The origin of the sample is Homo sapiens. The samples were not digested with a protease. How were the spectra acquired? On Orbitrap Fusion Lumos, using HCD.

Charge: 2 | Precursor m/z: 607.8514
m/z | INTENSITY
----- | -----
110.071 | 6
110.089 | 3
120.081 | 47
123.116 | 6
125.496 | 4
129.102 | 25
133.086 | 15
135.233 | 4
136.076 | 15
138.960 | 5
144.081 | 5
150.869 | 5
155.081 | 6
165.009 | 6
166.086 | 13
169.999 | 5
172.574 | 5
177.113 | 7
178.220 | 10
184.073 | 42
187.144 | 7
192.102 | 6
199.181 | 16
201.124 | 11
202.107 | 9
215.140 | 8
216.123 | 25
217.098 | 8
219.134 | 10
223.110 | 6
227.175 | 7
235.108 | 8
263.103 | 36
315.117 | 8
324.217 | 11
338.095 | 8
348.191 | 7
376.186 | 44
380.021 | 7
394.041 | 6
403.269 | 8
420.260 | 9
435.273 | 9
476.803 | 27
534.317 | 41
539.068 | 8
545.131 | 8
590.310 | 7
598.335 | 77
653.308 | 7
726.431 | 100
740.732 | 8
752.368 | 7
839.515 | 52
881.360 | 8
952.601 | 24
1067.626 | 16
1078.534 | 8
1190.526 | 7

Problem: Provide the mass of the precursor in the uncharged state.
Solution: Neutral mass: 1213.688 Da; formula: (m/z − 1.00728) × 2.

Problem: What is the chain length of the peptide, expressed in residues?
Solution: The peptide is 9 residues long.

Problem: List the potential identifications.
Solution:
* FDLLKYIRF (confidence 0.99)

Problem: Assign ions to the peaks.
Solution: 726.431 y5 | 598.335 y4 | 839.515 y6 | 120.081 imm(F) | 376.186 b3 | 534.317 y8²⁺ | 263.103 b2 | 476.803 y7²⁺ | 952.601 y7 | 199.181 LL-CO internal | 1067.626 y8 | 136.076 imm(Y) | 166.086 y1 | 435.273 y3 | 420.260 y6²⁺ | 235.108 a2 | 227.175 LL internal | 348.191 a3

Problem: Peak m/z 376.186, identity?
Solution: At m/z 376.186: b3, corresponding to the first 3 residues (FDL), charge 1+.

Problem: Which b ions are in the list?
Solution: b2 and b3.

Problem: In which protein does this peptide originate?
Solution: Flavin-containing monooxygenase 5 (FMO5, P49326), residues 99 to 107.